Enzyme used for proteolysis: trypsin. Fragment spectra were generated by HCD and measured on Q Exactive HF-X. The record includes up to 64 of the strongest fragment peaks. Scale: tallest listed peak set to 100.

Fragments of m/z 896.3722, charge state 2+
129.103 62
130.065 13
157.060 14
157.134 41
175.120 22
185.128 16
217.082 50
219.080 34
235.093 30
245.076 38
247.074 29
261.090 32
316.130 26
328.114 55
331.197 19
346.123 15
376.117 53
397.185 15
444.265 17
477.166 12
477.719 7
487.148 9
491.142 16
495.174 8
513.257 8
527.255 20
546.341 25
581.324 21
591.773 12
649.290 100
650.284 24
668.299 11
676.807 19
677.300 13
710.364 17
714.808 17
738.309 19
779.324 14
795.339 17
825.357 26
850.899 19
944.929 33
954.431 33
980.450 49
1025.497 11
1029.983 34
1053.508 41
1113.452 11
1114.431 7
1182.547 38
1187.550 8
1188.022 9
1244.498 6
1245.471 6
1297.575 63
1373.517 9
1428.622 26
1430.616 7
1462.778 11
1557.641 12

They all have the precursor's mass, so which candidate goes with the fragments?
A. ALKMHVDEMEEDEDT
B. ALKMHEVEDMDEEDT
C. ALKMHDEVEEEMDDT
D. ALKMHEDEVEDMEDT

Choice D (ALKMHEDEVEDMEDT). The counts of b and y ions that match are 8 for A, 12 for B, 10 for C and 18 for D.

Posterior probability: 0.99
Fragment matches: 157.134 = a2 | 185.128 = b2 | 217.082 = y2-H2O | 219.080 = internal DM-CO | 235.093 = y2 | 245.076 = internal ED | 247.074 = internal DM | 261.090 = internal ME | 346.123 = y3-H2O | 376.117 = internal EDM | 444.265 = b4 | 477.166 = y4-H2O | 477.719 = b8²⁺ | 491.142 = internal DMED | 495.174 = y4 | 527.255 = b9²⁺ | 581.324 = b5 | 591.773 = b10²⁺ | 649.290 = b11²⁺ | 710.364 = b6 | 714.808 = b12²⁺ | 779.324 = b13²⁺ | 954.431 = b8 | 1053.508 = b9 | 1182.547 = b10 | 1297.575 = b11 | 1428.622 = b12 | 1557.641 = b13